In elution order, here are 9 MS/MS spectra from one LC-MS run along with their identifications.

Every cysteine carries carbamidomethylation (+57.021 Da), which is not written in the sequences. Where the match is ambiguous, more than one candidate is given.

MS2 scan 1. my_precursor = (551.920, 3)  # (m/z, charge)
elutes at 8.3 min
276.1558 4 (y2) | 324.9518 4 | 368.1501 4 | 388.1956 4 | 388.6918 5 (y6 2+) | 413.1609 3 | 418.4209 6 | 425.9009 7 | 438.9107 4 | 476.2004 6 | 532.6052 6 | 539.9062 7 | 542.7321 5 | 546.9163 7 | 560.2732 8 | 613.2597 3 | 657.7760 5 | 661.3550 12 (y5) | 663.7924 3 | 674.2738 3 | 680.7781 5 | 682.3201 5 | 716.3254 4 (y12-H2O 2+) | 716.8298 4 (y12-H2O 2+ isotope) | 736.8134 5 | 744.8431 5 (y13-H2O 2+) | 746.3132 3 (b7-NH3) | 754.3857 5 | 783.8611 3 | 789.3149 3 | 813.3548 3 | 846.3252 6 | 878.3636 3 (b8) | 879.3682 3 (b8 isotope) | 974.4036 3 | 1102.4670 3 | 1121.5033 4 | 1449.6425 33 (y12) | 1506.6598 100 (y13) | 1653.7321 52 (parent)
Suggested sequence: FGSEDRADDKQEEK
Confidence: 90%
Could also be: -
Elemental formula: C67H104N20O29 | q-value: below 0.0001 | Measured neutral mass: 1652.738 Da

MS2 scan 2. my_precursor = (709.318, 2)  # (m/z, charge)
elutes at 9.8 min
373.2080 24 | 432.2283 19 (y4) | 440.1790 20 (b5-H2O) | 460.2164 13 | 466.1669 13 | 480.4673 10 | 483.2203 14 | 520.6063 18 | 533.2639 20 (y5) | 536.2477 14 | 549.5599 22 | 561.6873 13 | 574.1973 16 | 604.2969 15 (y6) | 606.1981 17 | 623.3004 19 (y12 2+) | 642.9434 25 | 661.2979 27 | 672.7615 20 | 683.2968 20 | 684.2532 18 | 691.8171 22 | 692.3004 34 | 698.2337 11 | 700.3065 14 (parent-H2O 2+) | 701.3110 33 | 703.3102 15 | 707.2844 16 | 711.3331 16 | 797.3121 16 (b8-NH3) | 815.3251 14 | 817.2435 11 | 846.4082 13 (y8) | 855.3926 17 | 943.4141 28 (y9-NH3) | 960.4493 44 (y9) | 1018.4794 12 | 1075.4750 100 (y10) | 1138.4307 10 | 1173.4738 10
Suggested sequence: GDAVDNNQATGEAR
Confidence: 99%
Could also be: -
Elemental formula: C54H88N20O25 | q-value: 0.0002 | Measured neutral mass: 1416.621 Da

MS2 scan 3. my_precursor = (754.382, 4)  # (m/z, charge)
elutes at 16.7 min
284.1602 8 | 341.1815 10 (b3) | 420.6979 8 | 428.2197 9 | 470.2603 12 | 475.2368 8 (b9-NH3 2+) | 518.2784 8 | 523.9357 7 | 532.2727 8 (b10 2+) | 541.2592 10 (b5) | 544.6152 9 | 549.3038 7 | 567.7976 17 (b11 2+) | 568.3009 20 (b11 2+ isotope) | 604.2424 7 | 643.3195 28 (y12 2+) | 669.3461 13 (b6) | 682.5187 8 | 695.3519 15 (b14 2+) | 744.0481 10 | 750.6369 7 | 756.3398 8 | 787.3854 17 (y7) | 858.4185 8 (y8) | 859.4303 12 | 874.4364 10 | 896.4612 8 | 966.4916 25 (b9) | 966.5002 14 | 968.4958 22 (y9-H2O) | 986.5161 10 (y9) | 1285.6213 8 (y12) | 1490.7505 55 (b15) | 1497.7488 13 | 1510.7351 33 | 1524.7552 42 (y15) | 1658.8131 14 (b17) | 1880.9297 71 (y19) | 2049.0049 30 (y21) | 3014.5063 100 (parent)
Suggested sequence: KPDEAKPEAPAPSATPAAPSDKAPEKPTTD
Confidence: 90%
Could also be: -
Elemental formula: C130H208N34O48 | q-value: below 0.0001 | Measured neutral mass: 3013.499 Da

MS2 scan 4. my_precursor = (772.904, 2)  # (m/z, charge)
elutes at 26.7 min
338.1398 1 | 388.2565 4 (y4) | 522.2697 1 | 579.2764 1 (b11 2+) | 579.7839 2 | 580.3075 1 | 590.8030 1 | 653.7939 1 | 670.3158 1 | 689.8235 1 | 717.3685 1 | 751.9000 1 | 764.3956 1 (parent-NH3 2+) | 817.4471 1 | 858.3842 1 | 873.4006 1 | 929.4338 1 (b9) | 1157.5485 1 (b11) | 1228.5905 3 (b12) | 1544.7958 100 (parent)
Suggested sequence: RAAELSDDALDAAVK
Confidence: 90%
Could also be: -
Elemental formula: C64H109N19O25 | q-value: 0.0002 | Measured neutral mass: 1543.793 Da

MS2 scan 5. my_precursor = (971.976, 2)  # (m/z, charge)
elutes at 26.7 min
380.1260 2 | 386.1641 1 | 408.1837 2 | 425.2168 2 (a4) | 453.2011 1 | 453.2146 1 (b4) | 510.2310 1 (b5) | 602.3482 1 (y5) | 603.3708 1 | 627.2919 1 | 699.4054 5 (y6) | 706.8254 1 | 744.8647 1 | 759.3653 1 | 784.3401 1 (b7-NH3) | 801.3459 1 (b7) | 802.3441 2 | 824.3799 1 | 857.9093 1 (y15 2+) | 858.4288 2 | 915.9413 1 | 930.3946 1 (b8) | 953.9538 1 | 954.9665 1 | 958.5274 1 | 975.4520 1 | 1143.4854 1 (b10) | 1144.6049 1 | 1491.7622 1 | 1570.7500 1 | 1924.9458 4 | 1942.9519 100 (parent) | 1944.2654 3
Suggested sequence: LDSHGYQEVNTPQVLDK
Confidence: 90%
Could also be: -
Elemental formula: C84H131N23O30 | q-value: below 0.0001 | Measured neutral mass: 1941.937 Da

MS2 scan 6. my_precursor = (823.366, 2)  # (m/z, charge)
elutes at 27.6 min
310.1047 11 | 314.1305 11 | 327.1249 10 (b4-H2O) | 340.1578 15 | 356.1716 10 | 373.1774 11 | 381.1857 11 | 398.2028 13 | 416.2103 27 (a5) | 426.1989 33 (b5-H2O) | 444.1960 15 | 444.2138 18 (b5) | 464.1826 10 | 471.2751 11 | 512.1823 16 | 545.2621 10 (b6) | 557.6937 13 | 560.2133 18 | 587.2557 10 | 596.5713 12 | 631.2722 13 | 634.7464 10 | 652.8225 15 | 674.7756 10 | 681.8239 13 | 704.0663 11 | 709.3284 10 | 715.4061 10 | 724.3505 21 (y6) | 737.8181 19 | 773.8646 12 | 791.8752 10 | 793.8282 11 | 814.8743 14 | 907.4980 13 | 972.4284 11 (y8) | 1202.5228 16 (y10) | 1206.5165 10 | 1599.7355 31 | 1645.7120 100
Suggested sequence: TADGVTEM[+15.9949]TTDDVFK
Confidence: 90%
Could also be: -
Elemental formula: C68H108N16O29S | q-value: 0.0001 | Measured neutral mass: 1644.717 Da

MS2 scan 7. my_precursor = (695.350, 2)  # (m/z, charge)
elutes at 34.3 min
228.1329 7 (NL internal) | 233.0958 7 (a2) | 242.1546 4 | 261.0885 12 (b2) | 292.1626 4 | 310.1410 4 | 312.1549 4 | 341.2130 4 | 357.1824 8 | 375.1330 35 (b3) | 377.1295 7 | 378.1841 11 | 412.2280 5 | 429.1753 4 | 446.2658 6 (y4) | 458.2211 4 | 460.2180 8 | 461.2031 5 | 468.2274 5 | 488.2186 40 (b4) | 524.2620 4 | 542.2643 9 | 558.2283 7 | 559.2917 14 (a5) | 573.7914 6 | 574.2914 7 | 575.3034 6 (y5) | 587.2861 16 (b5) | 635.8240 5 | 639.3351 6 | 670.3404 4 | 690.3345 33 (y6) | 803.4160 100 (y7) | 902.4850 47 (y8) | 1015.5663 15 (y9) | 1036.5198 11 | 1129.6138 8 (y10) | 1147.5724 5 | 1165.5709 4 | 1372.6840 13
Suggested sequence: MENLVLDEEAVK
Confidence: 99%
Could also be: -
Elemental formula: C59H100N14O22S | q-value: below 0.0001 | Measured neutral mass: 1388.685 Da

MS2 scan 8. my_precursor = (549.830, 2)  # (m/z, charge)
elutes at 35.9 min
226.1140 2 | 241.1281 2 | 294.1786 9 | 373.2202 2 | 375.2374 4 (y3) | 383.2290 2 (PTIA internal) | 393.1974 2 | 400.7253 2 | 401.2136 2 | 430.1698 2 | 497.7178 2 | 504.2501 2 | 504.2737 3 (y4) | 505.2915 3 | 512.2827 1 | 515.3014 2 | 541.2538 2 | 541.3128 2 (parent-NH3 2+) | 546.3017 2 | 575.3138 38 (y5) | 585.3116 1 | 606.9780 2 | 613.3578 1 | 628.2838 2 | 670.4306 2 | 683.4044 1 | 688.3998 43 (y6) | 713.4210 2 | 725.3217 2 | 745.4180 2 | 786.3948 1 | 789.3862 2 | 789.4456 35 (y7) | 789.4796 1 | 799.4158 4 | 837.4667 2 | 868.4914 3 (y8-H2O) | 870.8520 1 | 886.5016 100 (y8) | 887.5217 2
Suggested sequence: IVPTIAELSR
Confidence: 99%
Could also be: -
Elemental formula: C49H87N13O15 | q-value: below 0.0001 | Measured neutral mass: 1097.645 Da

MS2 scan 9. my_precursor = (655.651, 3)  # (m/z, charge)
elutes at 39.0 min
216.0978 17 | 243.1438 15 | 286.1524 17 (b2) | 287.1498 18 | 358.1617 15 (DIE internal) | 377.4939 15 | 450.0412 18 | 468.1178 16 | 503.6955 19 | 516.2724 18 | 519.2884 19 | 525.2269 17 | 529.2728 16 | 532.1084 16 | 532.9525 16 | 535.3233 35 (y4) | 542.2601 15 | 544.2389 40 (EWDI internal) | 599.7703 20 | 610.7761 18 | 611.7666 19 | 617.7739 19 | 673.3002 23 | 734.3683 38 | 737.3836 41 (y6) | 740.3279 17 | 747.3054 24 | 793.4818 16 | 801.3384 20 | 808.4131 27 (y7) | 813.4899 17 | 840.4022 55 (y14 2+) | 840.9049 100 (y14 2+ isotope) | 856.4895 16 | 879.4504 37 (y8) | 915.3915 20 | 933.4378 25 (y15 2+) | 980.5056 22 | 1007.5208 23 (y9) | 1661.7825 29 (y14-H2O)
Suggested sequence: VWEWDIEQAASDPYKK
Confidence: 90%
Could also be: -
Elemental formula: C91H129N21O28 | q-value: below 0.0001 | Measured neutral mass: 1963.931 Da

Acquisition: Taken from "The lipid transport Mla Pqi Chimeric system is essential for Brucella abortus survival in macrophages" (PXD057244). Species: Brucella abortus. The digest was prepared with trypsin. The mass spectrometer used for acquisition was timsTOF Pro.